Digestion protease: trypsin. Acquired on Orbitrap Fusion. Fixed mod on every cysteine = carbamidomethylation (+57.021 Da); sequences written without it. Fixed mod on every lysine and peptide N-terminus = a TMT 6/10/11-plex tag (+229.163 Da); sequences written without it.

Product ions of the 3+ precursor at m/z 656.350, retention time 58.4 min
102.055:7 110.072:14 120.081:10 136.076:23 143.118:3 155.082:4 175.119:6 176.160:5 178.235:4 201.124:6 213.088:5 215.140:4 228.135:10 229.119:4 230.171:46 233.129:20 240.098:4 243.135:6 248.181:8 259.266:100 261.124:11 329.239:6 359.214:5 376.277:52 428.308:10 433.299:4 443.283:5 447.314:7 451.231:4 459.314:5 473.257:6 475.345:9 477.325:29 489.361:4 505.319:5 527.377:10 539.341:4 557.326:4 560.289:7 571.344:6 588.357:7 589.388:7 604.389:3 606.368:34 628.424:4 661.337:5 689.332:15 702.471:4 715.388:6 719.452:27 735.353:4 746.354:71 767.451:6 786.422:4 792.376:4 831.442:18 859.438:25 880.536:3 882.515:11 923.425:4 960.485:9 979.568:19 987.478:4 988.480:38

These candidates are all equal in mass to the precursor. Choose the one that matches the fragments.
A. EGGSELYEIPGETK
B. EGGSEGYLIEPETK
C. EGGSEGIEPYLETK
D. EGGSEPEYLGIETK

EGGSEGIEPYLETK, choice C.

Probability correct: 99%
Annotated peaks: {"746.354": "b_6", "376.277": "y_1", "230.171": "intact tag", "988.480": "b_8", "606.368": "y_3", "477.325": "y_2", "719.452": "y_4", "859.438": "b_7", "136.076": "imm. Y", "233.129": "PY-CO internal", "979.568": "y_6", "831.442": "a_7", "689.332": "b_5", "882.515": "y_5", "261.124": "PY internal", "960.485": "a_8", "588.357": "y_3-H2O", "560.289": "b_4", "102.055": "imm. E", "473.257": "b_3", "243.135": "IE internal", "661.337": "a_5", "459.314": "y_2-H2O", "359.214": "b_1", "215.140": "IE-CO internal"}